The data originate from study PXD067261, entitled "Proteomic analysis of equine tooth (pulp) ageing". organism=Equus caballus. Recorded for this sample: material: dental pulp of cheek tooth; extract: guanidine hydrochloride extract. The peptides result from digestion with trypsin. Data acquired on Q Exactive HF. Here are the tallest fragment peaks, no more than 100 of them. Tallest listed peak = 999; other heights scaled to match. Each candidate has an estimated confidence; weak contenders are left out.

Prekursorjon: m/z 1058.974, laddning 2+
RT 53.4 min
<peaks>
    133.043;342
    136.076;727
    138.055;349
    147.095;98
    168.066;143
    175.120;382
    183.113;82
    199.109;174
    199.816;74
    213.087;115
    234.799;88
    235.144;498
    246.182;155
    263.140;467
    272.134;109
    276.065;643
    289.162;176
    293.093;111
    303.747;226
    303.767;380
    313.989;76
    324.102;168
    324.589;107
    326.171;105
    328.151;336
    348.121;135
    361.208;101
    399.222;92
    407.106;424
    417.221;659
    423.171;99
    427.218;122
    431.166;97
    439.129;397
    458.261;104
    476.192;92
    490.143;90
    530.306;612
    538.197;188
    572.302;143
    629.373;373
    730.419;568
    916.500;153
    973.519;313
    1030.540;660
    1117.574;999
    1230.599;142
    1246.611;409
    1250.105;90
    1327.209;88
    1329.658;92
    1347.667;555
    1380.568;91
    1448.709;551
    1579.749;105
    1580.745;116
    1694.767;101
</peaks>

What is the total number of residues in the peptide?
It has 18 residues.

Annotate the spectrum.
[(1117.574, "y10"), (136.076, "imm Y"), (1030.540, "y9"), (417.221, "y3"), (276.065, "int C[Carbamidomethyl]D"), (530.306, "y4"), (730.419, "y6"), (1347.667, "y12"), (1448.709, "y13"), (235.144, "a2"), (263.140, "b2"), (407.106, "int C[Carbamidomethyl]DM"), (1246.611, "y11"), (439.129, "int YC[Carbamidomethyl]D"), (175.120, "y1"), (629.373, "y5"), (133.043, "imm C(cam)"), (973.519, "y8"), (538.197, "b4"), (289.162, "y2"), (324.102, "int YC[Carbamidomethyl]"), (916.500, "y7"), (348.121, "int DMT"), (1580.745, "y14 iso1"), (272.134, "y2-NH3"), (1579.749, "y14"), (1694.767, "y15"), (423.171, "b3"), (1329.658, "y12-H2O")]

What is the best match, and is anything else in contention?
VYC[Carbamidomethyl]DMTTESGGWTVIQNR - confident
Another precursor seems to contribute: TPEVTC[Carbamidomethyl]VVVDVSQENPDVK [z=2] - b2 199.109, y2 246.182, b3 328.151, y3 361.208, b4 427.218, y4 458.261, y5 572.302